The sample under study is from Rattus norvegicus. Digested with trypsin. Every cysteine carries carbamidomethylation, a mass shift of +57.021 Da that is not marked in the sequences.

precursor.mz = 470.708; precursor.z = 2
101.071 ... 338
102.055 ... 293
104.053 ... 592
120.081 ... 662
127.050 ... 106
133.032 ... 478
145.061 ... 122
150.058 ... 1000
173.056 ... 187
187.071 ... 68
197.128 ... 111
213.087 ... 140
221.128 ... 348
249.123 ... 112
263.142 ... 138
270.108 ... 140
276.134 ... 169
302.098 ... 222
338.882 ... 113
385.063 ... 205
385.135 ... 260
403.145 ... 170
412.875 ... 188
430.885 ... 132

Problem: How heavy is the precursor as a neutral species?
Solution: Using (m/z − 1.00728) × 2, the mass is 939.401 Da.

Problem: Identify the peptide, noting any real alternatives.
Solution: DGETFQLM - confident, 99%

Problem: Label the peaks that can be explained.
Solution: 150.058 [y1]; 263.142 [y2]; 173.056 [b2]; 302.098 [b3]; 403.145 [b4]; 385.135 [b4-H2O]; 145.061 [a2]; 187.071 [GE internal]; 221.128 [TF-CO internal]; 249.123 [TF internal]; 276.134 [FQ internal]; 101.071 [imm(Q)]; 102.055 [imm(E)]; 104.053 [imm(M)]; 120.081 [imm(F)]

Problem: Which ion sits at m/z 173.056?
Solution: m/z 173.056: b2, the first 2 residues (DG), charge 1+.

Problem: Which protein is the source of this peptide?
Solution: Lipocalin/cytosolic fatty-acid binding domain-containing protein (LOC120102889, A0A8I6A7F8), residues 129 to 136 (not unique: other genes encoding it, 2).

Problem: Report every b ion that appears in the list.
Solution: b2, b3 and b4.

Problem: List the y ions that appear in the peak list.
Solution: y1 and y2.